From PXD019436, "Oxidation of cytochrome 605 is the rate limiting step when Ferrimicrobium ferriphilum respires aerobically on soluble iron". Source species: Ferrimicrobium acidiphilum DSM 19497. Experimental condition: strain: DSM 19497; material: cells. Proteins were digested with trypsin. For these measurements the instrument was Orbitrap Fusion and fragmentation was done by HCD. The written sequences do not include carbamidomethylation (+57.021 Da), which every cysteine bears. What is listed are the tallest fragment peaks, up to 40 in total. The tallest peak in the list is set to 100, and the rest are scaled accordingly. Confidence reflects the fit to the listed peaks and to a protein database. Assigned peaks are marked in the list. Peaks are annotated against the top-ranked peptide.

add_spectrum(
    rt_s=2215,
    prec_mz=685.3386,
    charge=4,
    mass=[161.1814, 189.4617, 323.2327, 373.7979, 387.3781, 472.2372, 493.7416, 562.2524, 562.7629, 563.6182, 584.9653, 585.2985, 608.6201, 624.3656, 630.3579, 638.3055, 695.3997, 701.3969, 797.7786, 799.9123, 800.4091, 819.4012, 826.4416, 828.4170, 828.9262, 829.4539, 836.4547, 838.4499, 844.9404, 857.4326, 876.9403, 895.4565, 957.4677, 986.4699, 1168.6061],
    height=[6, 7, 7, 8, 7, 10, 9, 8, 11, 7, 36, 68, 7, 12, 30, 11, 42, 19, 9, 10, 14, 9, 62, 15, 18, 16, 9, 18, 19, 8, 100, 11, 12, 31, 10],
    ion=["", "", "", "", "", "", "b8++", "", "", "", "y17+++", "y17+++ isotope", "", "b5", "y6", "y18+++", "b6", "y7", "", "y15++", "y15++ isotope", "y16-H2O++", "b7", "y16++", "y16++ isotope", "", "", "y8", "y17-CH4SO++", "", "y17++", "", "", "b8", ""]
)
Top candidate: RPAIWAMCPGGM(+15.99)NISELHAPSLTGR (90%)
Modifications: oxidation on M12; Chemical formula: C117H188N36O34S3; Matched intensity: 77%; Cleavages seen: 9 of 24; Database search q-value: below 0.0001; Neutral mass: 2737.325 Da